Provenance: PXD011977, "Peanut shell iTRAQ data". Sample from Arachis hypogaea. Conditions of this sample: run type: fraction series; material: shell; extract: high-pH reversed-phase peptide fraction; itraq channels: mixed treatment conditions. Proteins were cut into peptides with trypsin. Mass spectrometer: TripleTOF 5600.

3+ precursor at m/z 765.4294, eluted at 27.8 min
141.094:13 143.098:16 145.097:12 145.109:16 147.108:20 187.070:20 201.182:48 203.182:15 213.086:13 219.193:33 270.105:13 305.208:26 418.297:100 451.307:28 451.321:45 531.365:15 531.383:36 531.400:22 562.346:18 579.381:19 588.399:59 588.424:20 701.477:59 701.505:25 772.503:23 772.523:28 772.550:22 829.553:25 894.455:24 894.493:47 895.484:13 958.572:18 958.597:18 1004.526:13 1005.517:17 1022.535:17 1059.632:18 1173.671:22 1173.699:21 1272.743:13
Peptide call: [iTRAQ8plex]-LIGLAGETNVQGEEQK[iTRAQ8plex]
Chance of being right: 0.65
Could also be: [iTRAQ8plex]-LLGLAGETNVQGEEQK[iTRAQ8plex], probability 0.35
Leucine and isoleucine cannot be told apart here.
Identified fragments, taking the likeliest candidate:
- y1, 451.32
- y2, 579.38
- y5, 894.49
- y6, 1022.54
- b1, 418.30
- b2, 531.38
- b3, 588.40
- b4, 701.48
- b5, 772.52
- b6, 829.55
- b7, 958.60
- b8, 1059.63
- b9, 1173.67
- b10, 1272.74
- y2-NH3, 562.35
- y6-H2O, 1004.53
- y6-NH3, 1005.52
- int(GE), 187.07